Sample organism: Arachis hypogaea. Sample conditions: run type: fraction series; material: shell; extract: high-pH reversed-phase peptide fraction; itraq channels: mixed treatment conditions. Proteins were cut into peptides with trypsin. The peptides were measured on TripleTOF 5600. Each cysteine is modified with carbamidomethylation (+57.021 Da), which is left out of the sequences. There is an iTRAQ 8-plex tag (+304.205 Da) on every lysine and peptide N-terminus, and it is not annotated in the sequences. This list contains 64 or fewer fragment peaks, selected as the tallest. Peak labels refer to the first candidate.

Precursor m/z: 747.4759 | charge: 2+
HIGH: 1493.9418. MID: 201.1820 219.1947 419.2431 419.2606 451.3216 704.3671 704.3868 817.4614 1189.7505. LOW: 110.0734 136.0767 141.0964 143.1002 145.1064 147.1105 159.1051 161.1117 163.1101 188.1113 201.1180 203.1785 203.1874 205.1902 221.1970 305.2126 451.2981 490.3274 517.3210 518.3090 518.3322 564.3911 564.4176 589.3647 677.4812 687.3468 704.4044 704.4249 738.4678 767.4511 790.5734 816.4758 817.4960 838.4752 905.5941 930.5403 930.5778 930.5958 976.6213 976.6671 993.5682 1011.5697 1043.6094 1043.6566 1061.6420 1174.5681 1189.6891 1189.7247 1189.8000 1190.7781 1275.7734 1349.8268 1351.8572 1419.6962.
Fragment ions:
- intact tag, 305.2126
- b1, 419.2606
- y1, 451.3216
- a2, 490.3274
- b2, 518.3322
- y2, 564.3911
- b3, 589.3647
- y3, 677.4812
- b4, 704.3868
- precursor-H2O^2+, 738.4678
- y4, 790.5734
- b5, 817.4614
- y5, 905.5941
- b6, 930.5403
- y6, 976.6213
- b7, 1043.6566
- precursor, 1493.9418
Proposed sequence: NVADIIIK, 99%
PTMs: only the fixed ones | Elemental formula: C54[13C]14H120N16[15N]2O18 | Monoisotopic mass: 1492.9438 Da | Bonds covered: 7 of 7 | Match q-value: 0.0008 | Precursor neutral mass: 1492.937 Da